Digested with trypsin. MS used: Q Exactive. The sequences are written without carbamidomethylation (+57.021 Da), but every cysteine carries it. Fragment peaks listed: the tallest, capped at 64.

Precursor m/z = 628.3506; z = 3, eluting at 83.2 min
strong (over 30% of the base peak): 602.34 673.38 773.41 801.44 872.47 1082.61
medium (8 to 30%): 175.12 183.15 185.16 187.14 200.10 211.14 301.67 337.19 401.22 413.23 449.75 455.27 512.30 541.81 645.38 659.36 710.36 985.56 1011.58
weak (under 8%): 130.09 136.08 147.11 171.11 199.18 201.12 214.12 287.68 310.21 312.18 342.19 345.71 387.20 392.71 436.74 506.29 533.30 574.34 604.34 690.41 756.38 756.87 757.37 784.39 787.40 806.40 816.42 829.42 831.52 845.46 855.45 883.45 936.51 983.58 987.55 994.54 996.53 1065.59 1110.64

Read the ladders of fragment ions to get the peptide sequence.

Precursor neutral mass is 1882.030 Da (m/z 628.3506, charge state 3+).

y series from the C-terminal end, starting value H2O + H+ (19.018):
y1 175.12: +156.10 = R
y3 413.23: +238.11 = possibly H + T
y4 512.30: +99.07 = V
y5 659.36: +147.06 = F
y6 773.41: +114.05 = N
y7 872.47: +99.06 = V
y8 985.56: +113.09 = L/I
y9 1082.61: +97.05 = P
Between the last y ion and the whole peptide (MH+): 800.43 = an open gap

The b series goes from the N-terminus, and its starting value is a proton (1.007):
b? 342.19: +341.18 = an open gap
b? 455.27: +113.08 = L/I
b? 602.34: +147.07 = F
b? 673.38: +71.04 = A
b? 801.44: +128.06 = Q
b? 1011.58: +210.14 = possibly L/I + P
b? 1110.64: +99.06 = V

Combined: <gap 341.18>LFAQPLVNFV<gap 238.11>R. These steps give only the mass of each gap. L is written for L/I.

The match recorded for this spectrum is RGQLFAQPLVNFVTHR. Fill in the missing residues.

The gap of 341.18 is RGQ, calculated 341.181.
The gap of 238.11 is TH, calculated 238.107.
Calculated mass 1882.033 Da; observed 1882.030 Da.

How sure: confident
Annotated peaks: b7 at 801.44, y6 at 773.41, y7 at 872.47, y9 at 1082.61, b5 at 602.34, b6 at 673.38, b4 at 455.27, internal PL-28 at 183.15, y4 at 512.30, y5 at 659.36, y1 at 175.12, y9^2 at 541.81, b6^2 at 337.19, internal PL at 211.14, y3 at 413.23, b9 at 1011.58, b5^2 at 301.67, y8 at 985.56, b7^2 at 401.22, b8^2 at 449.75, internal AQ at 200.10, a6 at 645.38, y9-17 at 1065.59, b9-17 at 994.54, y6-17 at 756.38, a9 at 983.58, y7^2 at 436.74, y7-17 at 855.45, a5 at 574.34, internal VN at 214.12, y9-17^2 at 533.30, b10 at 1110.64, internal PLV at 310.21, b3 at 342.19, y6^2 at 387.20, b9^2 at 506.29, internal VT at 201.12, b7-17^2 at 392.71, b11-17^2 at 604.34